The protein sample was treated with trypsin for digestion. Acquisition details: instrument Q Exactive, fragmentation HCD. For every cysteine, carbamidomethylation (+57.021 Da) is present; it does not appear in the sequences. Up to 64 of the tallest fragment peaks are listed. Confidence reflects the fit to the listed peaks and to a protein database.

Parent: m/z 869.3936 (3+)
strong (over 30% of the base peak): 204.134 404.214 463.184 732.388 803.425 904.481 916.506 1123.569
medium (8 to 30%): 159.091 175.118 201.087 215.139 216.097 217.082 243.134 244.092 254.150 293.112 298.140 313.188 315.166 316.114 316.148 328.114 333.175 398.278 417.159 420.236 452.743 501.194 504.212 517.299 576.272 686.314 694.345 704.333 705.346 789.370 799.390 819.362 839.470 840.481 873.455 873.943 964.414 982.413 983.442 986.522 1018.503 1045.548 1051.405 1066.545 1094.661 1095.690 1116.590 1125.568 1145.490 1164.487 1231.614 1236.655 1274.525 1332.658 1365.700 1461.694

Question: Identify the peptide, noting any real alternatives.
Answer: DTVM[Oxidation]LGADYYETDAEIASQLAEGK
Confidence in the match: 0.90

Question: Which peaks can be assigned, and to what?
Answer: 201.09 (internal AE), 204.13 (y2), 215.14 (internal EI-CO), 216.10 (internal SQ), 217.08 (b2), 243.13 (internal EI), 244.09 (internal GAD), 293.11 (internal YE), 298.14 (b3-H2O), 313.19 (internal QLA), 315.17 (y3-H2O), 316.11 (internal DAE), 316.15 (b3), 333.18 (y3), 404.21 (y4), 417.16 (internal ETDA), 463.18 (b4), 517.30 (y5), 576.27 (b5), 686.31 (b7-H2O), 704.33 (b7), 732.39 (y7), 803.43 (y8), 819.36 (b8), 916.51 (y9), 964.41 (b9-H2O), 982.41 (b9), 1045.55 (y10), 1116.59 (y11), 1145.49 (b10), 1231.61 (y12), 1274.53 (b11), 1332.66 (y13), 1461.69 (y14)

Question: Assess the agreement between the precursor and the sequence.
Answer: The computed m/z is 869.3987; the error is therefore -5.8 ppm.